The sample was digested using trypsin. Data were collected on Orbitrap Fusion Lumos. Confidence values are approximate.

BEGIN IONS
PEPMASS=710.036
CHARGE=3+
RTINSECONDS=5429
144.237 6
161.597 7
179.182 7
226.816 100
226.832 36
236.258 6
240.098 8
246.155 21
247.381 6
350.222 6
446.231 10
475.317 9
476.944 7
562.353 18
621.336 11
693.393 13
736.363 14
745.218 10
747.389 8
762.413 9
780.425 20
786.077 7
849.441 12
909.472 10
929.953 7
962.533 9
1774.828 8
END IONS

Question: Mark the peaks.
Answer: {"y2": 246.155, "b2": 475.317, "b3": 562.353, "y5": 621.336, "b4": 693.393, "y6": 736.363, "b5-H2O": 762.413, "b5": 780.425, "y7": 849.441, "b6": 909.472, "y8": 962.533}

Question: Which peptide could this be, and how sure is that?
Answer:
  (tmtpro)-VASMSEQELLDIFDAR (high)

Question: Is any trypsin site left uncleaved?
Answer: No missed sites.